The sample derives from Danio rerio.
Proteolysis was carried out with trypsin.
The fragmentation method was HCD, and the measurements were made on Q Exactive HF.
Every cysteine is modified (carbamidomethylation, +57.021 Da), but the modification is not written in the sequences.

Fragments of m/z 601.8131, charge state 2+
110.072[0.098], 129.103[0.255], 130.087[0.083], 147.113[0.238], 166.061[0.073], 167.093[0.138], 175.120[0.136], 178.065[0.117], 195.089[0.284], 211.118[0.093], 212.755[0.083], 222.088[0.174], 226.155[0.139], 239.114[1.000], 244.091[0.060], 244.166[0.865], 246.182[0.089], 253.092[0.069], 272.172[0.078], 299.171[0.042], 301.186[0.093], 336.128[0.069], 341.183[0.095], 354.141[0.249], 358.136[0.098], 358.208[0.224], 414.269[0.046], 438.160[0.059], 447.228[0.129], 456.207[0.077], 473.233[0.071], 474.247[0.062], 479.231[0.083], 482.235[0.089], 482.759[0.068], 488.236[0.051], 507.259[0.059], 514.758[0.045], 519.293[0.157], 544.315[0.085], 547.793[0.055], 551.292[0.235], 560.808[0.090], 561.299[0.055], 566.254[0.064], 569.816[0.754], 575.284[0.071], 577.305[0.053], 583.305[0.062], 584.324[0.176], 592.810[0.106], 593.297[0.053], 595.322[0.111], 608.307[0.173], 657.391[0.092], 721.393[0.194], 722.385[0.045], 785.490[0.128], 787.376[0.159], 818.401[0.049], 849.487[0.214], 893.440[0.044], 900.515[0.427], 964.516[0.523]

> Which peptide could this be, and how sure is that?
THDKITNM[+15.9949]VK [firm]

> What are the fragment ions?
y1 (147.113); y2 (246.182); y4 (507.259); y5 (608.307); y6 (721.393); y7 (849.487); y8 (964.516); y8++ (482.759); y9++ (551.292); b2 (239.114); b3 (354.141); b4 (482.235); b5 (595.322); b8++ (479.231); y1-H2O (129.103); y1-NH3 (130.087); y6-CH4SO (657.391); y7-CH4SO (785.490); y8-CH4SO (900.515); y8-NH3++ (474.247); y9-CH4SO++ (519.293); b3-H2O (336.128); b5-H2O (577.305); a2 (211.118); prec-CH4SO++ (569.816); prec-H2O++ (592.810); prec-NH3++ (593.297); immonium H (110.072)

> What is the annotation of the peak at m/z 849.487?
For m/z 849.487, the assignment is y7: the last 7 residues (KITNMVK), charge 1+.

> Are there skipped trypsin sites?
1, C-terminal to K4.

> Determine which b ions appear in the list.
b2, b3, b4, b5 and b8.